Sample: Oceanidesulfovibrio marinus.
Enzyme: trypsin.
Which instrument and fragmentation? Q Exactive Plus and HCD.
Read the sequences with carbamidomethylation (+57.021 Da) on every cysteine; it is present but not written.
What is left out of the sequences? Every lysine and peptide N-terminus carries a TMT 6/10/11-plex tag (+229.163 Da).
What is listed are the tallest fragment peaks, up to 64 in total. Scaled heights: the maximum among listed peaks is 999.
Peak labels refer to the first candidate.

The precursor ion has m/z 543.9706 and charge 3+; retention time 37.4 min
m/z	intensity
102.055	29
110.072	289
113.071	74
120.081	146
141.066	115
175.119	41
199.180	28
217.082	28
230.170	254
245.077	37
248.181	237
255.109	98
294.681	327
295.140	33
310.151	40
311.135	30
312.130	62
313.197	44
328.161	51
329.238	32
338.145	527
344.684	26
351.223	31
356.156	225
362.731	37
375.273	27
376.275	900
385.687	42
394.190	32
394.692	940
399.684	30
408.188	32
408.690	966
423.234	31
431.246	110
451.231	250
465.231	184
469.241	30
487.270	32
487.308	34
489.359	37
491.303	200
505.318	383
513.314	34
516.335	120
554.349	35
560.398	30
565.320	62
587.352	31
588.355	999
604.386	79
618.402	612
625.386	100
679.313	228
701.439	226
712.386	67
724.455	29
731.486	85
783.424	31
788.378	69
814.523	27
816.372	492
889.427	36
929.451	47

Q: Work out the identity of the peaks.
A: 376.275 (y1), 505.318 (y2), 604.386 (y3), 565.320 (b3), 712.386 (b4), 783.424 (b5), 487.308 (y2-H2O), 102.055 (imm. E), 120.081 (imm. F), 230.170 (tag ion)

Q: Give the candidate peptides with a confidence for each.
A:
1. SFTFANEVEK, probability 0.98

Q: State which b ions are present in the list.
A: b3, b4 and b5.

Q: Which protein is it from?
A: Rubrerythrin family protein (DQK91_17010, A0A6P1ZDZ5), residues 102 to 111.

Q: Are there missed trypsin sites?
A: No site was missed.

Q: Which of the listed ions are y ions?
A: y1, y2 and y3.